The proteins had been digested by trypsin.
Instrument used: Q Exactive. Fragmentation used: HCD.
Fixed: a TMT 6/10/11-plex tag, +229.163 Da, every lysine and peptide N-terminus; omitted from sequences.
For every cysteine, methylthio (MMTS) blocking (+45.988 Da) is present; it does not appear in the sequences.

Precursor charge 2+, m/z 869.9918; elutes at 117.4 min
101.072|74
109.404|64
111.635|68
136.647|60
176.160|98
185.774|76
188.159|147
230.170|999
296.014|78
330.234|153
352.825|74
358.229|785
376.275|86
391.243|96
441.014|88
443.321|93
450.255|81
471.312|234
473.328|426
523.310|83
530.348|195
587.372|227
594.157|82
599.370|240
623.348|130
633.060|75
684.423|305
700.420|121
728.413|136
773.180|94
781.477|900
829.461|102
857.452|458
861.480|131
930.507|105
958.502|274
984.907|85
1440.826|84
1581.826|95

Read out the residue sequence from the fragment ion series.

Neutral mass 1737.969 Da (precursor m/z 869.9918, 2+).

y ions: C-terminus first, starting mass water plus a proton (19.018):
y1 376.275: +357.257 = K(+229.16)
y2 473.328: +97.053 = P
y3 530.348: +57.020 = G
y4 587.372: +57.024 = G
y5 684.423: +97.051 = P
y6 781.477: +97.054 = P
From the end of the y ladder to the whole peptide (MH+): 957.50 = a stretch that the mass alone does not identify

Reading the b ions from the N-terminus, with a proton (1.007) as the start:
b1 358.229: +357.222 = Q with the terminal +229.16
b2 471.312: +113.083 = L/I
b3 599.370: +128.058 = Q
b4 728.413: +129.043 = E
b5 857.452: +129.039 = E
b6 958.502: +101.050 = T

Match: QLQEETPPGGPK, calculated mass 1737.967 Da. The mass differences alone cannot distinguish L from I.

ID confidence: almost certain
Peak annotations:
376.28 → y1+ +K
473.33 → y2+ +P
530.35 → y3+ +G
587.37 → y4+ +G
684.42 → y5+ +P
781.48 → y6+ +P
391.24 → y6++
358.23 → b1+ +Q
471.31 → b2+ +L
599.37 → b3+ +Q
728.41 → b4+ +E
857.45 → b5+ +E
958.50 → b6+ +T
330.23 → a1+
443.32 → a2+
700.42 → a4+
829.46 → a5+
930.51 → a6+
861.48 → precursor-NH3++
101.07 → Imm-Q
230.17 → intact tag